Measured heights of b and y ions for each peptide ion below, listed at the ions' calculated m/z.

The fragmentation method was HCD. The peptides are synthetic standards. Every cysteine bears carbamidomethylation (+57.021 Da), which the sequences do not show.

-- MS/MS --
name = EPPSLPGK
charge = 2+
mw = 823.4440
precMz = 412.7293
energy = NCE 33
|m/z|Relative intensity|Ion|
|---|---|---|
|147.113|22|y1|
|204.134|2|y2|
|227.103|4|b2|
|251.155|2|y5²⁺|
|301.187|35|y3|
|324.155|2|b3|
|501.303|100|y5|

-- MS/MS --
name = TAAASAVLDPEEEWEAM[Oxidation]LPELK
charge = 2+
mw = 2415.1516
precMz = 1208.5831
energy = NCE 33
|m/z|Relative intensity|Ion|
|---|---|---|
|173.092|30|b2|
|244.129|50|b3|
|260.197|31|y2|
|315.166|24|b4|
|402.198|16|b5|
|473.235|44|b6|
|486.292|100|y4|
|572.304|39|b7|
|599.376|28|y5|
|817.449|24|y7|
|1132.571|12|y9|
|1616.751|61|y13|

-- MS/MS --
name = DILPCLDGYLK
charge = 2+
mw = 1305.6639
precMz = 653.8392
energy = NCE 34
|m/z|Relative intensity|Ion|
|---|---|---|
|147.113|11|y1|
|229.118|71|b2|
|260.197|6|y2|
|342.202|4|b3|
|423.260|2|y3|
|434.715|1|y7²⁺|
|480.282|22|y4|
|483.242|54|y8²⁺|
|539.784|4|y9²⁺|
|595.309|12|y5|
|599.286|2|b5|
|708.393|19|y6|
|868.423|30|y7|
|965.476|100|y8|
|1078.560|12|y9|

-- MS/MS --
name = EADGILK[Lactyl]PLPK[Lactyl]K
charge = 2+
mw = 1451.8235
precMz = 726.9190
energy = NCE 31
|m/z|Relative intensity|Ion|
|---|---|---|
|147.113|20|y1|
|373.135|13|b4|
|400.213|1|b7²⁺|
|427.771|3|y6²⁺|
|444.282|100|y3|
|448.740|1|b8²⁺|
|484.313|2|y7²⁺|
|486.219|10|b5|
|557.366|11|y4|
|599.304|8|b6|
|654.419|94|y5|
|799.420|3|b7|
|854.535|36|y6|
|967.619|19|y7|
|1009.556|2|b9|
|1080.703|4|y8|
|1106.609|1|b10|
|1137.724|7|y9|
|1252.751|6|y10|

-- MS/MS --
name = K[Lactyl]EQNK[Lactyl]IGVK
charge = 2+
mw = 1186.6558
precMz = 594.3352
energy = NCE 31
|m/z|Relative intensity|Ion|
|---|---|---|
|147.113|100|y1|
|246.181|16|y2|
|303.203|50|y3|
|330.166|46|b2|
|386.695|2|b5²⁺|
|416.287|26|y4|
|458.225|17|b3|
|572.267|10|b4|
|616.403|14|y5|
|730.446|18|y6|
|772.384|18|b5|
|858.504|67|y7|
|942.489|2|b7|
|987.547|32|y8|
|1041.557|2|b8|